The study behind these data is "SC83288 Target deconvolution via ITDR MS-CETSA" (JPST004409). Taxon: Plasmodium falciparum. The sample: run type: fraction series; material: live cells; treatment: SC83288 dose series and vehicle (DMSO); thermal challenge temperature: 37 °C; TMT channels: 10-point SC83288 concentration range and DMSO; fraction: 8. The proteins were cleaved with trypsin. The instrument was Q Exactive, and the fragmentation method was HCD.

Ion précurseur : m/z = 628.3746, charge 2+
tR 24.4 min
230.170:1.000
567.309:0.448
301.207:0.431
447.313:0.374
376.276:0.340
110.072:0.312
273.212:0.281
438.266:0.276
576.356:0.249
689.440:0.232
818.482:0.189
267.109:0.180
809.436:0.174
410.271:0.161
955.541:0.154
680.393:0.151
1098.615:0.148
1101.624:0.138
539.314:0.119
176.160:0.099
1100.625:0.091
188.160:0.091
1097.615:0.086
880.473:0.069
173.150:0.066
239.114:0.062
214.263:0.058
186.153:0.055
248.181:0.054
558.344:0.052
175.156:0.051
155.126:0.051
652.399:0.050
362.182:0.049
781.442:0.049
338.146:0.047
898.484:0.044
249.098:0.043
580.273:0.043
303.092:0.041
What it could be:
1) (tmt)-AHEIEAK(tmt), probability 0.99
Modified residues: a TMT 6/10/11-plex tag on the N-terminus and a TMT 6/10/11-plex tag on K7
Chemical formula: C50[13C]8H96N12[15N]2O16
Monoisotopic mass: 1254.7338 Da
Error: +0.7 ppm
Protein's organism: Plasmodium falciparum
Observed mass: 1254.735 Da
Matched peaks: 110.07 [H immonium] | 230.17 [cleaved tag] | 239.11 [int HE-CO] | 249.10 [int HE-H2O] | 267.11 [int HE] | 273.21 [a1] | 301.21 [b1] | 376.28 [y1] | 410.27 [a2] | 438.27 [b2] | 447.31 [y2] | 539.31 [a3] | 558.34 [y3-H2O] | 567.31 [b3] | 576.36 [y3] | 652.40 [a4] | 680.39 [b4] | 689.44 [y4] | 781.44 [a5] | 809.44 [b5] | 818.48 [y5] | 880.47 [b6] | 955.54 [y6]